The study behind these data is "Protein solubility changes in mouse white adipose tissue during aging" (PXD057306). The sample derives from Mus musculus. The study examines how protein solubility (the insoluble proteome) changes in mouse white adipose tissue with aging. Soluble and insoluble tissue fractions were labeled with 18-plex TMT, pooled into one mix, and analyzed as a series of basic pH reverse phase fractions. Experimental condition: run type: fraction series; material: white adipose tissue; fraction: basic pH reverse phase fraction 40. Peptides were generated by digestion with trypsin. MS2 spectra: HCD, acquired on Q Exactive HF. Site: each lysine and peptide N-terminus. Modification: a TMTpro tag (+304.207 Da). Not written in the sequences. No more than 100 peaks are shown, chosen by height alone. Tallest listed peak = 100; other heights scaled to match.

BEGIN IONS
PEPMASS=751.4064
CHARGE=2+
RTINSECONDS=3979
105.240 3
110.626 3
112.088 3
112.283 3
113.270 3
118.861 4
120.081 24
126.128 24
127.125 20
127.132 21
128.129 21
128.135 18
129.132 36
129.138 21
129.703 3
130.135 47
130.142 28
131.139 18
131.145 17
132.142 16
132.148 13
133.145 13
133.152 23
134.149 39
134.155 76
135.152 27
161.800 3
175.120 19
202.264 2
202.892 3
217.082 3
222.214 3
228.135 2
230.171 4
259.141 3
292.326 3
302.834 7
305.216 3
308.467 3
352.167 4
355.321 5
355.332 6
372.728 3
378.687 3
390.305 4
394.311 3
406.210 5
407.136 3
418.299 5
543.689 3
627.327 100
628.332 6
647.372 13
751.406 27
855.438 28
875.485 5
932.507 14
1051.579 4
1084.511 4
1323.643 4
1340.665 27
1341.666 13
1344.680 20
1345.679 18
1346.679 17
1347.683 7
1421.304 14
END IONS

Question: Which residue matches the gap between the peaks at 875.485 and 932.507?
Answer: Taking the difference yields 57.022, in agreement with glycine (G), residue mass 57.021.

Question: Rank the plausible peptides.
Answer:
* LNDIDGFFTR	98%

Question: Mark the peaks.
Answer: 175.12 y1, 627.33 y5, 855.44 y7, 1084.51 y9, 418.30 b1, 647.37 b3, 875.49 b5, 932.51 b6, 259.14 y2-NH3, 406.21 y3-NH3, 390.31 a1, 751.41 p^2+, 352.17 internal GFF, 112.09 R-NH3 immonium, 120.08 F immonium, 305.22 cleaved tag, 126.13 tag reporter, 127.13 tag reporter, 127.13 tag reporter, 128.13 tag reporter, 128.14 tag reporter, 129.13 tag reporter, 129.14 tag reporter, 130.14 tag reporter, 130.14 tag reporter, 131.14 tag reporter, 131.15 tag reporter, 132.14 tag reporter, 132.15 tag reporter, 133.15 tag reporter, 133.15 tag reporter, 134.15 tag reporter, 134.16 tag reporter, 135.15 tag reporter, 628.33 y5 13C

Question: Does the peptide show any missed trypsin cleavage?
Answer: Missed cleavages: none.

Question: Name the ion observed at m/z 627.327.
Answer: m/z 627.327 represents y5, namely the last 5 residues (GFFTR), charge 1+.

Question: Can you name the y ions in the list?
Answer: y1, y5, y7 and y9.